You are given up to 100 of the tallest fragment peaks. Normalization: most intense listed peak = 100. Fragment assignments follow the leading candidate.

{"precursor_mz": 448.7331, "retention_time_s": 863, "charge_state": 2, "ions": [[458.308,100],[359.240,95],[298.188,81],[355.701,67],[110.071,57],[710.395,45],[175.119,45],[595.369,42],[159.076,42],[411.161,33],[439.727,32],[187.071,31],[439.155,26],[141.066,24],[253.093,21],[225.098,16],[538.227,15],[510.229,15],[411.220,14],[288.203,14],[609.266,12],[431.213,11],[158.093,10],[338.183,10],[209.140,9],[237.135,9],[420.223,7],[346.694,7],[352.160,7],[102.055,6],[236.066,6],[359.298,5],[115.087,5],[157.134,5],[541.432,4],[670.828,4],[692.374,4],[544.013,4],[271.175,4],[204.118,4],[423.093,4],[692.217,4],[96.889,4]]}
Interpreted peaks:
y1	175.119
y2	288.203
y3	359.240
y4	458.308
y5	595.369
y5++	298.188
y6	710.395
y6++	355.701
y7++	420.223
b2	187.071
b4	439.155
b5	538.227
b6	609.266
y1-NH3	158.093
y2-NH3	271.175
y6-H2O++	346.694
y7-H2O++	411.220
a2	159.076
a4	411.161
a5	510.229
precursor-H2O++	439.727
internal HV-CO	209.140
internal DH-CO	225.098
internal HV	237.135
internal DH	253.093
internal DHV	352.160
E immonium	102.055
H immonium	110.071
Match: GEDHVAIR
Match confidence: 99%
Lower-ranked matches: none close
Share of listed intensity explained: 90% | Bond coverage: 7 of 7 | Source protein: HSP20-1 (RvY_01018-1, A0A1D1UF75) | Observed mass: 895.452 Da | Order taken from the database: none

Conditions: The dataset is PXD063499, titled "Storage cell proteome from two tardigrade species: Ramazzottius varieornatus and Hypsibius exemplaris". Species in the dataset: Ramazzottius varieornatus and Hypsibius exemplaris. Recorded for this sample: material: storage cells; treatment: starved 48 h. The proteins were cleaved with trypsin. Instrument used: Orbitrap Exploris 480. Fragmentation used: HCD.